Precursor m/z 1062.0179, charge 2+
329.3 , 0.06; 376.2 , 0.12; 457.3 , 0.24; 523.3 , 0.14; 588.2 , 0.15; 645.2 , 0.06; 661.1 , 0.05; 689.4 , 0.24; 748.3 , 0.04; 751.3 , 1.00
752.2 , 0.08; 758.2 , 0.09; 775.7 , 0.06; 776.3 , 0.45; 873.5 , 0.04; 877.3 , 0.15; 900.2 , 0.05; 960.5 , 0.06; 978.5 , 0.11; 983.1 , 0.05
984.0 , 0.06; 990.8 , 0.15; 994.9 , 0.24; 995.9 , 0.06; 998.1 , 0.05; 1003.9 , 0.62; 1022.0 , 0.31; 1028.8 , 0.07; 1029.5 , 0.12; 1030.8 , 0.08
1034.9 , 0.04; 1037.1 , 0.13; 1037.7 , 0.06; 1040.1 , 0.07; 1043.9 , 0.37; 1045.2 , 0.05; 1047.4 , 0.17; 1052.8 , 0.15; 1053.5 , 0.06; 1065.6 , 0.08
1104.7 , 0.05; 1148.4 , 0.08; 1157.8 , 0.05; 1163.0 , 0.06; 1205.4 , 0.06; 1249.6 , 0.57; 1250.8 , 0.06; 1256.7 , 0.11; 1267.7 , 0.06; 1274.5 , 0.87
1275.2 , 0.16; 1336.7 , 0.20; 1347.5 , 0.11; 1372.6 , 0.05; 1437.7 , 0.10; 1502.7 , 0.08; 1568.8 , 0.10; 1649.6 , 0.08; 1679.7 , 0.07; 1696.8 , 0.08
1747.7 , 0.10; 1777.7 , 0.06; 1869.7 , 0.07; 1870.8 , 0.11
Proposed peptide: [TMT6plex]-VQMTSPSSTGS[Phospho]PMFK[TMT6plex], almost certain, 98%
Precursor mass error: -1.6 ppm
Explained intensity: 64%
Bonds covered: 13 of 14
Protein: Nuclear pore complex protein Nup153 (NUP153, P49790)
Protein positions: 512-526
Species: Homo sapiens
Peak identities:
m/z 329.3: b1
m/z 376.2: y1
m/z 457.3: b2
m/z 523.3: y2
m/z 588.2: b3
m/z 689.4: b4
m/z 748.3: a5
m/z 751.3: y4
m/z 752.2: y4 M+1
m/z 758.2: b5-H2O
m/z 776.3: b5
m/z 873.5: b6
m/z 877.3: y6-H3PO4
m/z 960.5: b7
m/z 978.5: y7-H3PO4
m/z 1029.5: b8-H2O
m/z 1047.4: b8
m/z 1052.8: precursor-H2O^2
m/z 1065.6: y8-H3PO4
m/z 1148.4: b9
m/z 1205.4: b10
m/z 1249.6: y10-H3PO4
m/z 1250.8: y10-H3PO4 M+1
m/z 1274.5: b11-H3PO4
m/z 1336.7: y11-H3PO4
m/z 1347.5: y10
m/z 1372.6: b11
m/z 1437.7: y12-H3PO4
m/z 1502.7: b13-H3PO4
m/z 1568.8: y13-H3PO4
m/z 1649.6: b14-H3PO4 or y13-NH3
m/z 1696.8: y14-H3PO4
m/z 1747.7: b14
m/z 1777.7: y14-NH3

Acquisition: In terms of species, the sample is from Homo sapiens. Sample details: strain: HEK293T; material: cells; extract: phosphopeptide enrichment (Fe-NTA); fraction: 1. Cleaved with trypsin. Run on Orbitrap Fusion Lumos, fragmented with CID. MS2 resolution: low (0.5 m/z tolerance).